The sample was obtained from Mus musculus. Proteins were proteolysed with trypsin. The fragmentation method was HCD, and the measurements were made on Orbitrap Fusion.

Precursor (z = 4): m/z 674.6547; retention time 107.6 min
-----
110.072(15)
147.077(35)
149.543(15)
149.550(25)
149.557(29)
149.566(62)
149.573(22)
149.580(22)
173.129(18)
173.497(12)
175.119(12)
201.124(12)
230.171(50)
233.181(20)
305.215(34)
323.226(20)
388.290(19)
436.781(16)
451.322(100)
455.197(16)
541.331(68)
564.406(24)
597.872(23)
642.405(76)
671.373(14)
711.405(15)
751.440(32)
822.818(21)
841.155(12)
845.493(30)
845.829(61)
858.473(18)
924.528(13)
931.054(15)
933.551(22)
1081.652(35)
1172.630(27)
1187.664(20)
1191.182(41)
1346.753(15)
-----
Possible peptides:
1) [+304.2071]-K[+304.2071]QTDIPNK[+304.2071]FEMK[+304.2071], 0.90
Monoisotopic mass: 2694.5885 Da
Precursor mass error: +0.4 ppm
Explained intensity: 29%
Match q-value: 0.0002
Protein: E3 ubiquitin-protein ligase NEDD4 (Nedd4, P46935)
Position in protein: 522-533
Taxon: Mus musculus
Identified fragments:
-----
110.072(15) ?
147.077(35) ?
149.543(15) ?
149.550(25) ?
149.557(29) ?
149.566(62) ?
149.573(22) ?
149.580(22) ?
173.129(18) ?
173.497(12) ?
175.119(12) ?
201.124(12) ?
230.171(50) ?
233.181(20) ?
305.215(34) cleaved tag
323.226(20) ?
388.290(19) ?
436.781(16) ?
451.322(100) y1
455.197(16) ?
541.331(68) b4^2
564.406(24) ?
597.872(23) b5^2
642.405(76) ?
671.373(14) ?
711.405(15) y3
751.440(32) y7^2
822.818(21) ?
841.155(12) ?
845.493(30) ?
845.829(61) ?
858.473(18) y4
924.528(13) ?
931.054(15) ?
933.551(22) ?
1081.652(35) b4
1172.630(27) ?
1187.664(20) ?
1191.182(41) ?
1346.753(15) ?
-----